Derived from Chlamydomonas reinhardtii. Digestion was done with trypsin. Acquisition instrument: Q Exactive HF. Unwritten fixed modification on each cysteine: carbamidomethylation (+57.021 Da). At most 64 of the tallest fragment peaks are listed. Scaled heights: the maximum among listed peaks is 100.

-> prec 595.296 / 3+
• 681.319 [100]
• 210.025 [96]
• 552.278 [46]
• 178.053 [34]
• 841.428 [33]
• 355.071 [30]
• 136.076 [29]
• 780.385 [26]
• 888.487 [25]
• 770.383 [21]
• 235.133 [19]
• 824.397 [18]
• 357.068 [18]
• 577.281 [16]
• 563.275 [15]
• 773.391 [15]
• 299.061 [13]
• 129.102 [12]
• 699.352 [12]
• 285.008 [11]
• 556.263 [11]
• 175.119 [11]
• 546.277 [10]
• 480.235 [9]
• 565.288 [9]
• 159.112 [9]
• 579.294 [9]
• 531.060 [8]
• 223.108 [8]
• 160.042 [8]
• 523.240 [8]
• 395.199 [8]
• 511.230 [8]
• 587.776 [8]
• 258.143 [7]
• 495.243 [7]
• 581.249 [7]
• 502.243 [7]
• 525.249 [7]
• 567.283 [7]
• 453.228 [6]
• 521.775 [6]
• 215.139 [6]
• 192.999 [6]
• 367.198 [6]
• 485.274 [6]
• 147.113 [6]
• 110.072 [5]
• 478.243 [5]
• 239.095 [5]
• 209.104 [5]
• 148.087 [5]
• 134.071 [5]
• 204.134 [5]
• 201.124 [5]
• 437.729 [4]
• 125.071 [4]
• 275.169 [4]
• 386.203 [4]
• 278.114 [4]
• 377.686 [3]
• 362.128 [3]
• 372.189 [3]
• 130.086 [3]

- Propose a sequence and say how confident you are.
  AHKFASGAAYVEGGYQK
Confidence: confident, 99%

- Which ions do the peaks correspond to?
  imm H (110.072); y1-H2O (129.102); y1-NH3 (130.086); imm Y (136.076); y1 (147.113); b2 (209.104); y2-NH3 (258.143); y2 (275.169); internal GGY (278.114); y5 (552.278); y6 (681.319); b7 (699.352); b8 (770.383); y7 (780.385); b9-NH3 (824.397); b9 (841.428)

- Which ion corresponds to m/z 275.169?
  mz=275.169; ion=y2; description=the last 2 residues (QK), charge 1+

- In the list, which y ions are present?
  y1, y2, y5, y6 and y7.

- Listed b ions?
  b2, b7, b8 and b9.

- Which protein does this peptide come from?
  Uncharacterized protein (CHLRE_09g405500v5, A0A2K3DF70), residues 19 to 35.